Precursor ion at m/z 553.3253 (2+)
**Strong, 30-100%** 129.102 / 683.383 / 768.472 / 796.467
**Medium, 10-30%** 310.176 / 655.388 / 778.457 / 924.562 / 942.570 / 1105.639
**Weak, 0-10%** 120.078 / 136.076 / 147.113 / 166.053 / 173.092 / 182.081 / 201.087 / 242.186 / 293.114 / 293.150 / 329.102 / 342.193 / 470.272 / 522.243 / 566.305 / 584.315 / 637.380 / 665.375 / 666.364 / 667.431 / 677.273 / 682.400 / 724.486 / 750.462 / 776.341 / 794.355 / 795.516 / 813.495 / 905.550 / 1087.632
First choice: EALRNVIKY (firm, 99%)
Molecular formula: C50H84N14O14; Precursor mass error: +6.2 ppm; Matched intensity: 76%; Cleavages seen: 6 of 8; Source protein: DnaJ homolog subfamily C member 13 (DNAJC13, O75165); Location: 1754-1762; Organism: Homo sapiens; Precursor neutral mass: 1104.636 Da
Fragment annotation:
796.467,b_7
683.383,b_6
768.472,a_7
1105.639,prec
655.388,a_6
310.176,y_2
924.562,b_8
778.457,b_7-18
584.315,b_5
136.076,imm. Y
566.305,b_5-18
182.081,y_1
665.375,b_6-18
293.150,y_2-17
905.550,y_7
242.186,int IK
342.193,b_6^2
201.087,b_2
173.092,a_2
470.272,b_4

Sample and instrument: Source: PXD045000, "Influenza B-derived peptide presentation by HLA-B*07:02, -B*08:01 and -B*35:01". The sample material stems from Homo sapiens. Recorded for this sample: strain: C1R.B*35:01; material: B-lymphoblastoid cells; genotype: transfected with HLA-B*35:01; treatment: uninfected; extract: HLA class I peptides immunopurified with W6/32 antibody; fraction: pool 7. The peptides were measured without protease digestion. The mass spectrometer was Q Exactive.